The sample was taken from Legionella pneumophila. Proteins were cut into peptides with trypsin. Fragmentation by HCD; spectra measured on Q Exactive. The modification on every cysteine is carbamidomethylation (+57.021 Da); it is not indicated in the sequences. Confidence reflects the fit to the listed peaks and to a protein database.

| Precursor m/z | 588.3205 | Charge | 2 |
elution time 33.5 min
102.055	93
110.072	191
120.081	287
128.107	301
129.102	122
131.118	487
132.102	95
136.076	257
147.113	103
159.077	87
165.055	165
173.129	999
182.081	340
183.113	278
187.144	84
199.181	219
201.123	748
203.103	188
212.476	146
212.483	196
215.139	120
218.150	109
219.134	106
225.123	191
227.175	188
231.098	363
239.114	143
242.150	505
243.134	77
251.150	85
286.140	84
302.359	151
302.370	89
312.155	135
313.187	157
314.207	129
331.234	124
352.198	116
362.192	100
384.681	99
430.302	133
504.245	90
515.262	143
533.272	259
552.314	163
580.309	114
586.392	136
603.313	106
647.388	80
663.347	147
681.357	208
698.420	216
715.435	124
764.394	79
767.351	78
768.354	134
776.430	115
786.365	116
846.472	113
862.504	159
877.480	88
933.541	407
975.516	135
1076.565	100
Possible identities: {"VTESLIHTIY": "99%"}
Chemical formula: C54H86N12O17
Calculated mass: 1174.6234 Da
Matched intensity: 34%
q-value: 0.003
Protein's organism: Legionella pneumophila
Measured neutral mass: 1174.626 Da
Termini: one end was not made by the enzyme
Order taken from the database: S4-I6, H7-I9
Fragment ions:
  173.13 a2
  201.12 b2
  182.08 y1
  183.11 b2-H2O
  533.27 y4
  136.08 imm. Y
  110.07 imm. H
  515.26 y4-H2O
  975.52 y8
  312.16 b3-H2O
  314.21 internal SLI
  352.20 internal IHT
  846.47 y7
  1076.57 y9
  102.06 imm. E